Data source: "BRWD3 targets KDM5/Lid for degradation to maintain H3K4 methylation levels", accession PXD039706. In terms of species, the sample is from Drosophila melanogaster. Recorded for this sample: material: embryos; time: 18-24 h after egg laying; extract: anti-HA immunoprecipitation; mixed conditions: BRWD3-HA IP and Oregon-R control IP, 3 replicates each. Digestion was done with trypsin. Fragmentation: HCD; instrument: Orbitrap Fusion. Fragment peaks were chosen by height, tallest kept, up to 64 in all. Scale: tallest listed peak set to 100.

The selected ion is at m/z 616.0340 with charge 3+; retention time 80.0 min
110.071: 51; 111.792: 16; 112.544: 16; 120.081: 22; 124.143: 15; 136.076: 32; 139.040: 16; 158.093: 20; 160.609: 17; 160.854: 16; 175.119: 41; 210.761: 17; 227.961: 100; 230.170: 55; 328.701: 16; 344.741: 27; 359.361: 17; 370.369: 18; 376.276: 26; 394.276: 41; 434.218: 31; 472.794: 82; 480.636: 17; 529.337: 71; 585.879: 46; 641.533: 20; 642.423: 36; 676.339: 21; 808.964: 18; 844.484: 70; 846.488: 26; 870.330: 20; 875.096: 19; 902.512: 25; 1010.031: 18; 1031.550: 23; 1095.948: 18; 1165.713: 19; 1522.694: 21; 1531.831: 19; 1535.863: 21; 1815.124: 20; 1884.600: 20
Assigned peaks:
175.12: y1
434.22: y3
676.34: y5
902.51: y7
1031.55: y8
472.79: b4^2+
529.34: b5^2+
585.88: b6^2+
642.42: b7^2+
158.09: y1-NH3
230.17: cleaved tag
Interpretation: [TMT6plex]-EK[TMT6plex]VELILEQMR
Reliability: 99%
Modifications: a TMT 6/10/11-plex tag on the N-terminus and a TMT 6/10/11-plex tag on K2; Precursor error: +0.1 ppm; Measured neutral mass: 1845.080 Da; Residues the ladder does not order: E1-V3, Q9-M10